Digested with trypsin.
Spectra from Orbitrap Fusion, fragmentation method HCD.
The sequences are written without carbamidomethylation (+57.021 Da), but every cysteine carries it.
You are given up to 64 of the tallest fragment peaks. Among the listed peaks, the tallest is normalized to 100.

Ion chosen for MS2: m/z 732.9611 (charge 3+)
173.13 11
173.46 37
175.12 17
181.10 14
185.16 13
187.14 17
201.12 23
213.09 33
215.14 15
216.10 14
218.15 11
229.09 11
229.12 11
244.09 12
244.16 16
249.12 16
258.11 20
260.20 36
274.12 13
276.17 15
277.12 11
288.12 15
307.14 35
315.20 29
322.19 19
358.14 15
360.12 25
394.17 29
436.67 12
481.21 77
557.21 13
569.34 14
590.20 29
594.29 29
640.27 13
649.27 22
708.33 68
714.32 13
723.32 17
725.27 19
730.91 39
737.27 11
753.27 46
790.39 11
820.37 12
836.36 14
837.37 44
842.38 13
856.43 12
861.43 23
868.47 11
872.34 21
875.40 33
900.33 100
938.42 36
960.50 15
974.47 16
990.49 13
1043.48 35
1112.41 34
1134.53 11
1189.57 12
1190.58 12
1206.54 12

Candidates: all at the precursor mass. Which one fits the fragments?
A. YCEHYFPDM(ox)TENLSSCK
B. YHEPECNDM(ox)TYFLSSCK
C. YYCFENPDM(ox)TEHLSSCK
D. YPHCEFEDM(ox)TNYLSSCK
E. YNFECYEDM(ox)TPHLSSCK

Answer: A (YCEHYFPDM(ox)TENLSSCK). In terms of matched b and y ions, the counts are 12 for A, 4 for B, 4 for C, 5 for D and 4 for E.

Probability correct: 99%
Fragment assignments: 900.33 [b6], 481.21 [y4], 708.33 [y6], 753.27 [b5], 837.37 [y7], 938.42 [y8], 307.14 [y2], 1112.41 [b8], 394.17 [y3], 594.29 [y5], 590.20 [b4], 360.12 [internal PDM(ox)], 649.27 [y11^2+], 872.34 [a6], 725.27 [a5], 640.27 [y11-H2O^2+]